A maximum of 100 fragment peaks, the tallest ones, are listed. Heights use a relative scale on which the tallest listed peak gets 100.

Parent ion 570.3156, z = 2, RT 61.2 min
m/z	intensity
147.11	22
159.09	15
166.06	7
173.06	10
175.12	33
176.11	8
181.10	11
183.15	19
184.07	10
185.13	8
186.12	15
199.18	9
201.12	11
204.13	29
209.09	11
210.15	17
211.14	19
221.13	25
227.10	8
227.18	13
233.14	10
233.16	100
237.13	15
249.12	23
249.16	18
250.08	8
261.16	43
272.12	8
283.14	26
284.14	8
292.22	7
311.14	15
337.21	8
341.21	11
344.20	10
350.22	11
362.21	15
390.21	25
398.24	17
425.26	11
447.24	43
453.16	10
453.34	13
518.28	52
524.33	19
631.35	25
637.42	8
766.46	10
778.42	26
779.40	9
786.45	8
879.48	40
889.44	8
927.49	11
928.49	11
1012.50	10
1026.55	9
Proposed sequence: IFTFIAGWGK
ID confidence: 99%
Other candidates: -
Mass error: -0.8 ppm
Share of listed intensity explained: 52%
Bonds covered: 9 of 9
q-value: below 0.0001
Residues the ladder does not order: none
Peak identities:
147.11,y1
159.09,immonium W
185.13,internal IA
186.12,y2-H2O
204.13,y2
221.13,internal FT-CO
233.16,a2
249.12,internal FT
261.16,b2
344.20,b3-H2O
362.21,b3
390.21,y3
447.24,y4
518.28,y5
631.35,y6
778.42,y7
879.48,y8
1026.55,y9

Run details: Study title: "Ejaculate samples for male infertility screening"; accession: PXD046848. Organism of origin: Homo sapiens. Recorded for this sample: material: spermatozoa; clinical group: healthy normozoospermic fertile. Digestion enzyme: trypsin. Instrument = Q Exactive HF.